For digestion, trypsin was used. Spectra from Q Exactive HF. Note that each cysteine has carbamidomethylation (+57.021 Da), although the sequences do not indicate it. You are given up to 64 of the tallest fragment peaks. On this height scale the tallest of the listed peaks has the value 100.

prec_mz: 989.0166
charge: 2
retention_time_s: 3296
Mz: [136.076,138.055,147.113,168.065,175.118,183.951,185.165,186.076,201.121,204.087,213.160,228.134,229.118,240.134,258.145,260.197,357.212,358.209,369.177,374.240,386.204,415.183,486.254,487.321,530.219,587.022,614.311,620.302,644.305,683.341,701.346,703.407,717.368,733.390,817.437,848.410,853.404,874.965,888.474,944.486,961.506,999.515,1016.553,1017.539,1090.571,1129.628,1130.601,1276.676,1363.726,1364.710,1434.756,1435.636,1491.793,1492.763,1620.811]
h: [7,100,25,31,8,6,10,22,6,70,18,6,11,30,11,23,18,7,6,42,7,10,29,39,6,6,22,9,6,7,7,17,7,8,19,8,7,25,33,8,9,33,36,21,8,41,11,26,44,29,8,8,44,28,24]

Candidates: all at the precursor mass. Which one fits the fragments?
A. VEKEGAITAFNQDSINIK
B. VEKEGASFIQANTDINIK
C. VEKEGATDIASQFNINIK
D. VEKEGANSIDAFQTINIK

Choose B, VEKEGASFIQANTDINIK. Counting the matched b and y ions gives 14 for A, 22 for B, 13 for C and 13 for D.

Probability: 99%
Assigned peaks:
147.113,y1
201.121,a2
228.134,internal IN
229.118,b2
240.134,internal EK-H2O
258.145,internal EK
260.197,y2
357.212,b3
374.240,y3
386.204,internal KEGA
486.254,b4
487.321,y4
614.311,b6
683.341,b7-H2O
701.346,b7
703.407,y6
817.437,y7
848.410,b8
874.965,y16^2
888.474,y8
944.486,b9-NH3
961.506,b9
999.515,y9-NH3
1016.553,y9
1129.628,y10
1276.676,y11
1363.726,y12
1434.756,y13
1491.793,y14
1620.811,y15